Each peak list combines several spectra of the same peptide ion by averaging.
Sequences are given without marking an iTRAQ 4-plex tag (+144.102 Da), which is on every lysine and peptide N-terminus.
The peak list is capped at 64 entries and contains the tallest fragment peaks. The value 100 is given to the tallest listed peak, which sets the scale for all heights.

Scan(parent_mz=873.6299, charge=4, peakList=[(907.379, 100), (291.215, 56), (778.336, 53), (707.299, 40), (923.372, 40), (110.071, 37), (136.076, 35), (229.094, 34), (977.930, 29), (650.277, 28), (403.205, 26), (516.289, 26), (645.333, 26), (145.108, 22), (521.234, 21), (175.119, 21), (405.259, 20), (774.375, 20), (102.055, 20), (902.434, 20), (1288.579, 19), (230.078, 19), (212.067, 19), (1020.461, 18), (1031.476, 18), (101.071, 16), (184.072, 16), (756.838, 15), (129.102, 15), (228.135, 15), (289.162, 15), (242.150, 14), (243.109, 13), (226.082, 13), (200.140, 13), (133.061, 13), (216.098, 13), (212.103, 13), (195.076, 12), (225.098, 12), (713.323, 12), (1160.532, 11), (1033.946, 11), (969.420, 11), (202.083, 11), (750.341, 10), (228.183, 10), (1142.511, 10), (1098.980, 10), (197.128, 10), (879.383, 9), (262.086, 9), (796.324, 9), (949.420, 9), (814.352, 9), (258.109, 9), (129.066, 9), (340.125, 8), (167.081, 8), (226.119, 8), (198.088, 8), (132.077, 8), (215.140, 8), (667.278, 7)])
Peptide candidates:
1. MMNEGAEIQM(ox)NQGGNVDSHEQEQEEINNR - firm, 99%
Calculated mass: 3490.4905 Da
Residues whose order the peaks leave open: M1-N3, Q9-M10, N11-Q12, G14-V16, E20-Q21
Ion assignments: 101.07 Q immonium | 102.06 E immonium | 110.07 H immonium | 129.07 internal-GA | 145.11 intact tag | 175.12 y1 | 200.14 internal-IN-CO | 225.10 internal-SH | 228.14 internal-IN | 229.09 internal-NN | 242.15 internal-IQ | 243.11 internal-NQ | 258.11 internal-EQ | 262.09 internal-M(ox)N | 289.16 y2 | 340.13 internal-DSH | 403.21 y3 | 516.29 y4 | 521.23 b3 | 645.33 y5 | 650.28 b4 | 707.30 b5 | 713.32 y11 2+ | 750.34 a6 | 756.84 y12 2+ | 774.38 y6 | 778.34 b6 | 814.35 y13 2+ | 879.38 a7 | 902.43 y7 | 907.38 b7 | 949.42 y16 2+ | 969.42 y17-NH3 2+ | 977.93 y17 2+ | 1020.46 b8 | 1031.48 y8 | 1098.98 y19 2+ | 1142.51 y9-NH3 | 1288.58 y10

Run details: The sample derives from Plasmodium falciparum. Peptide fragmentation: HCD.